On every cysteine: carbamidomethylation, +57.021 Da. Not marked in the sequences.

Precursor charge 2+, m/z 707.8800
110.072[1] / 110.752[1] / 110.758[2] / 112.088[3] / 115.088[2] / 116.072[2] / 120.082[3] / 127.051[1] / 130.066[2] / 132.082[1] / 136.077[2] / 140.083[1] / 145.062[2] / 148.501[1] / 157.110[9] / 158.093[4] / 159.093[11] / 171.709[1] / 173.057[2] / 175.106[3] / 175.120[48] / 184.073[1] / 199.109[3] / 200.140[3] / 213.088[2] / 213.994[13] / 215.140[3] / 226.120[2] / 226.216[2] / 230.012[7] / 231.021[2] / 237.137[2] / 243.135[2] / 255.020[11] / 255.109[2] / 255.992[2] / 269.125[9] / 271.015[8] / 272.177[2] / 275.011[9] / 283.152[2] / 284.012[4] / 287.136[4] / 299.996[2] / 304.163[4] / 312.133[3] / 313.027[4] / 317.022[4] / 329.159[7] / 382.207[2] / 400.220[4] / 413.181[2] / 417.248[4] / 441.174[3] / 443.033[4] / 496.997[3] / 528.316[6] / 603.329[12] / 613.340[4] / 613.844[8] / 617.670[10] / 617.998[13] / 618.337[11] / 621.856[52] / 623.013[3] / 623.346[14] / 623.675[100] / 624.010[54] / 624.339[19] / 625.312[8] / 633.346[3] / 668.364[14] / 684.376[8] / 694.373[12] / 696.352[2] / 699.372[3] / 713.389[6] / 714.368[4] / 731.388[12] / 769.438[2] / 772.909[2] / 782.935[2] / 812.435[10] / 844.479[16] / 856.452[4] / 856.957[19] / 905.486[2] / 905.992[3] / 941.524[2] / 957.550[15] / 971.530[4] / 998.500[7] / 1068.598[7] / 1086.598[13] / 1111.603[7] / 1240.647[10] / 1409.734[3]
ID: GDRELLQWLER [99%]
Modifications: none
Molecular formula: C62H99N19O19
Theoretical neutral mass: 1413.7365 Da
Mass error: +6.3 ppm
Share of listed intensity explained: 39%
Neutral mass: 1413.745 Da
What each peak is: {"Imm-R-17": 112.088, "a2": 145.062, "y1-18": 157.110, "y1-17": 158.093, "Imm-W": 159.093, "b2": 173.057, "y1": 175.120, "y2-17": 287.136, "y2": 304.163, "b3-17": 312.133, "b3": 329.159, "y3-17": 400.220, "y3": 417.248, "b4-17": 441.174, "y4": 603.329, "y9-17^2": 613.340, "y9^2": 621.856, "b6": 684.376, "parent-17^2": 699.372, "y5-18": 713.389, "y5-17": 714.368, "y5": 731.388, "b7": 812.435, "y6": 844.479, "y7": 957.550, "b8": 998.500, "y8-18": 1068.598, "y8": 1086.598, "b9": 1111.603, "b10": 1240.647}

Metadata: Sample: Homo sapiens. How were the ions fragmented? By HCD.